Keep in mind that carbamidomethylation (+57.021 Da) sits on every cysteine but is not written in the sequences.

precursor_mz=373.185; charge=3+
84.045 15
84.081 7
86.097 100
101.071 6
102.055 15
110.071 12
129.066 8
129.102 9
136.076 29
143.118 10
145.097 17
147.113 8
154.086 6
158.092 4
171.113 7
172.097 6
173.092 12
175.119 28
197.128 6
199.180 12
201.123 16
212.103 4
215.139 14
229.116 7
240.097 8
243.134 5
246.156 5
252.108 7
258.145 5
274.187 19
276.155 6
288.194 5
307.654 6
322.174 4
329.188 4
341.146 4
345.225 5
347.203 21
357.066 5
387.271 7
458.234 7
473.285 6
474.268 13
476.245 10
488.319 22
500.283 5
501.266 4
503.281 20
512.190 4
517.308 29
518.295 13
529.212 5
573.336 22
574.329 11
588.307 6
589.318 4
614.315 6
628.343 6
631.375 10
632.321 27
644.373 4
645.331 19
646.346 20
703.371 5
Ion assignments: 175.119: y1 +R, 246.156: y2 +A, 347.203: y3 +T, 476.245: y4 +E, 703.371: y6 +NL, 529.212: b4, 158.092: y1-17, 458.234: y4-18, 512.190: b4-17, 84.045: imm. E-18, 86.097: imm. L/I, 102.055: imm. E, 110.071: imm. H, 136.076: imm. Y
Potential peptides:
* YNHNLETAR (prob. 99%)
Modifications: none
Formula: C47H72N16O16
Calculated mass: 1116.5312 Da
Share of listed intensity explained: 35%
Cleavages seen: 6 of 8
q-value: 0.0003
Protein match: Biotin synthase (bioB, A0A9R0U7I4)
Location: 191-199
Organism: Amycolatopsis mediterranei
Neutral mass: 1116.533 Da
Residues the ladder does not order: Y1-H3

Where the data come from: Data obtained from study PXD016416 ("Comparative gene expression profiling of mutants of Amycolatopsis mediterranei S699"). The sample was taken from Amycolatopsis mediterranei S699. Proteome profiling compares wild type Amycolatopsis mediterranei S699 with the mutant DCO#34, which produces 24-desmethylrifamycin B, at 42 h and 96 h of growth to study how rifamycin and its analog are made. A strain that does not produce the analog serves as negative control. Sample conditions: material: cells. Digestion protease: trypsin. For these measurements the instrument was Q Exactive.